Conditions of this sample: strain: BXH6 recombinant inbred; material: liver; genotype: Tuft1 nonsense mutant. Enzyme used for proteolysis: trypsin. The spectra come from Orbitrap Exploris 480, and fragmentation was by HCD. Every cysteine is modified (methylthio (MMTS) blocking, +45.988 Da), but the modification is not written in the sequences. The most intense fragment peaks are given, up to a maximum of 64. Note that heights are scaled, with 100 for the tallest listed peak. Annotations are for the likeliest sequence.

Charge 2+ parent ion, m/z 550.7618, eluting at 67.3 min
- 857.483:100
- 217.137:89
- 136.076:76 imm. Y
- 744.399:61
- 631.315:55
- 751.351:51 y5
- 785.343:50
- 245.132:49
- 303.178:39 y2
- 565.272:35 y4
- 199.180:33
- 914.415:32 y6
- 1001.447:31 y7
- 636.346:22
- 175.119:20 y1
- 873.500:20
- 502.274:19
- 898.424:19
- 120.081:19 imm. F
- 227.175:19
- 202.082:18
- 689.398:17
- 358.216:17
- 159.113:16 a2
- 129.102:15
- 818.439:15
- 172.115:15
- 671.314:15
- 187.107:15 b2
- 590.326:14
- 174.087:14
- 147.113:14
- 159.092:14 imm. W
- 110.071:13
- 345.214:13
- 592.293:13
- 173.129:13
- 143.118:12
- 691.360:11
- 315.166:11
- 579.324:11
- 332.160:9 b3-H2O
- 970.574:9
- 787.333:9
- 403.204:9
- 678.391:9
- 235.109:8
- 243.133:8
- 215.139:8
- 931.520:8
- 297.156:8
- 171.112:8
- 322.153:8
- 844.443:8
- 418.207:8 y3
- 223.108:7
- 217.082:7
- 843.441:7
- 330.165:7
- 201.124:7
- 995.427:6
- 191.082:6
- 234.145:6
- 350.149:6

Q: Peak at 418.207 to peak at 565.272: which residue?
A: The gap is 147.065, which matches phenylalanine (F), residue mass 147.068.

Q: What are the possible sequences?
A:
#1 VSYWFDQR (0.99)